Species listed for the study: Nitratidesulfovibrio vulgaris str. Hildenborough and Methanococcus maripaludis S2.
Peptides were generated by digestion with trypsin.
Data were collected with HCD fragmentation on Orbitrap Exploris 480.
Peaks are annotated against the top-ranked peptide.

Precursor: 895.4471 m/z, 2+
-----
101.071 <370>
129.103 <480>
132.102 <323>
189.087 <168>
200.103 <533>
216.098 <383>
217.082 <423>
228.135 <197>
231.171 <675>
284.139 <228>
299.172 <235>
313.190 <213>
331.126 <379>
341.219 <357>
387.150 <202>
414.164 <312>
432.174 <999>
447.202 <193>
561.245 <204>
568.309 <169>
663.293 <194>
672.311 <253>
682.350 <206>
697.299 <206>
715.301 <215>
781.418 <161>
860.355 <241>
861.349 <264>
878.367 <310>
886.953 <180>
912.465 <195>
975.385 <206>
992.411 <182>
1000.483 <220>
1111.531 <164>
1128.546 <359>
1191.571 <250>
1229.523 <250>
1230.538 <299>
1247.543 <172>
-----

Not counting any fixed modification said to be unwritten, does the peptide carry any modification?
The answer is no.

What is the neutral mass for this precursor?
Take the m/z, subtract 1.00728, multiply what remains by 2, and you get 1788.880 Da.

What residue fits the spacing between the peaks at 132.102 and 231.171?
Observed difference: 99.069. Matching residue: valine (V). Residue mass: 99.068.

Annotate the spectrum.
132.102	y1
231.171	y2
217.082	b2
331.126	b3
432.174	b4
715.301	b6
878.367	b7
992.411	b8
1247.543	b11
341.219	y3-H2O
414.164	b4-H2O
697.299	b6-H2O
860.355	b7-H2O
861.349	b7-NH3
975.385	b8-NH3
1229.523	b11-H2O
189.087	a2
200.103	internal AQ
216.098	internal NT
228.135	internal QV
284.139	internal PW
299.172	internal AQV
313.190	internal LAQ
447.202	internal PWY
561.245	internal PWYN
101.071	immonium Q

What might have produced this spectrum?
SENTPWYNGPTLAQVI
Confidence: confident, 99%
Next best: n/a